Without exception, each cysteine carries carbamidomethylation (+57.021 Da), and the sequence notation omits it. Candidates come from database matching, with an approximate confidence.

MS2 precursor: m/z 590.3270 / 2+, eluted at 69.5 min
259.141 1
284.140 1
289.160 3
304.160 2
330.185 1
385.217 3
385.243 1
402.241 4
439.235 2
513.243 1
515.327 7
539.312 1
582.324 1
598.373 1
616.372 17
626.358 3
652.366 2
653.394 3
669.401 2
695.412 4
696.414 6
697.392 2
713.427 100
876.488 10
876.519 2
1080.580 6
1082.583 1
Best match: VGFYPTLLGGR (firm, 99%)
Mods: none
Chemical formula: C56H86N14O14
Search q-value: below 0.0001
Source protein: Zona pellucida glycoprotein 3c (zp3c, A0A8C9XZZ0)
Precursor neutral mass: 1178.639 Da
Stretches of unproven order: G2-F3, G9-R11
Labelled peaks:
y3: 289.160
b3: 304.160
y4-NH3: 385.217
int TLLG: 385.243
y4: 402.241
y5: 515.327
int PTLLGG: 539.312
y6: 616.372
y7-H2O: 695.412
y7: 713.427
y8: 876.488
y10: 1080.580

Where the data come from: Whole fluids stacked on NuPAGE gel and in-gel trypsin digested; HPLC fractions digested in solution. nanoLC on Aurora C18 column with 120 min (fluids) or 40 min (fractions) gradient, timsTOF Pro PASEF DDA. Protein digestion was performed with trypsin. Tandem mass spectra were obtained on timsTOF Pro.